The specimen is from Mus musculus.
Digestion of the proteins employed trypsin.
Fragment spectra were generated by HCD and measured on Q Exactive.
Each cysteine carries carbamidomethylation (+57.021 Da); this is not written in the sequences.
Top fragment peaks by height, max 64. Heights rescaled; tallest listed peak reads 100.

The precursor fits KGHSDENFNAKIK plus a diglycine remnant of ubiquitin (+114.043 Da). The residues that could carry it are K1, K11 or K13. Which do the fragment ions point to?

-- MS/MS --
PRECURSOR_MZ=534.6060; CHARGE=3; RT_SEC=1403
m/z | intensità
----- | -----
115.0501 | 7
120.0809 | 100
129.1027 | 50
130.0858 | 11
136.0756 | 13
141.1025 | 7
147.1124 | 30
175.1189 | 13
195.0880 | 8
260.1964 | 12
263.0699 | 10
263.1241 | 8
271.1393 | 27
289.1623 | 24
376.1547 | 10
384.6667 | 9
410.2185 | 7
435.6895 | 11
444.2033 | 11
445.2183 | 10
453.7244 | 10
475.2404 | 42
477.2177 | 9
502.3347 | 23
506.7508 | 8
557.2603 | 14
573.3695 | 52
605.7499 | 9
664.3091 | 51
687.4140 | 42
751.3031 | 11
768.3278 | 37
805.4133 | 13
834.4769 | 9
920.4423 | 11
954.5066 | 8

The observation of y1 at 147.1124 and y2 at 260.1964 is consistent with K11 and inconsistent with K13. Supporting ion data: b5²⁺ at 263.1241, y3 at 502.3347 and y5 at 687.4140. Fit: K11, not K1. The residue carrying it is K11: KGHSDENFNAK[GG]IK.

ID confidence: 0.99
Ion assignments:
y1	147.1124
y2	260.1964
y3	502.3347
y4	573.3695
y5	687.4140
y6	834.4769
b4	410.2185
b5²⁺	263.1241
b7	768.3278
b7²⁺	384.6667
y1-H2O	129.1027
y1-NH3	130.0858
b7-NH3	751.3031
b7-NH3²⁺	376.1547
int. GH	195.0880
Imm-F	120.0809